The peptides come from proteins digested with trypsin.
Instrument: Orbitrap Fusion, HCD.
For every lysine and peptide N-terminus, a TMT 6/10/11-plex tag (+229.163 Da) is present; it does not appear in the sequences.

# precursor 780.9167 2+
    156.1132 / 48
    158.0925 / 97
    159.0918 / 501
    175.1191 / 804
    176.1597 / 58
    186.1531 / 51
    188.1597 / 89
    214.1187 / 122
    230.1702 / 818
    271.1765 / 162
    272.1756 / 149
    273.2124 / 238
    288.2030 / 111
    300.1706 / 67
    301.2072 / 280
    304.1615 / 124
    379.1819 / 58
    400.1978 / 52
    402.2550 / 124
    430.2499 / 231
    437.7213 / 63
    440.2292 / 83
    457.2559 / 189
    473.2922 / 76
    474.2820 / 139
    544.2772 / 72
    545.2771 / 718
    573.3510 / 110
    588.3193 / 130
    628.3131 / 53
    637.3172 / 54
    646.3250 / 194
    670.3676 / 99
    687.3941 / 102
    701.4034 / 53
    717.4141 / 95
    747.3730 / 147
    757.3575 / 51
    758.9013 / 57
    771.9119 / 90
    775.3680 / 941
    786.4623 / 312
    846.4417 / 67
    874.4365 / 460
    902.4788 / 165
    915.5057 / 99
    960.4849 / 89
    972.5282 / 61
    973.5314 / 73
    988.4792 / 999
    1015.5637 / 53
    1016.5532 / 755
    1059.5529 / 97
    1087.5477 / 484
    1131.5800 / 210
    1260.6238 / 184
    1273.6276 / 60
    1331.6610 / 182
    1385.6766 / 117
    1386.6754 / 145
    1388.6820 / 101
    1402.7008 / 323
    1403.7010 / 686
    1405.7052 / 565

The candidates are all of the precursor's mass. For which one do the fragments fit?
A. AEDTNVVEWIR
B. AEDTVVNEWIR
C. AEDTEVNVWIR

Option C.

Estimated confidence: 0.99
Peak labels: 158.0925: y1-NH3 | 159.0918: imm W | 175.1191: y1 | 214.1187: VN internal | 230.1702: cleaved tag | 271.1765: y2-NH3 | 272.1756: WI-CO internal | 273.2124: a1 | 288.2030: y2 | 300.1706: WI internal | 301.2072: b1 | 400.1978: NVW internal | 402.2550: a2 | 430.2499: b2 | 457.2559: y3-NH3 | 474.2820: y3 | 545.2771: b3 | 573.3510: y4 | 628.3131: b4-H2O | 646.3250: b4 | 670.3676: y5-NH3 | 687.3941: y5 | 747.3730: a5 | 757.3575: b5-H2O | 771.9119: precursor-H2O++ | 775.3680: b5 | 786.4623: y6 | 846.4417: a6 | 874.4365: b6 | 915.5057: y7 | 960.4849: a7 | 988.4792: b7 | 1016.5532: y8 | 1059.5529: a8 | 1087.5477: b8 | 1131.5800: y9 | 1260.6238: y10 | 1273.6276: b9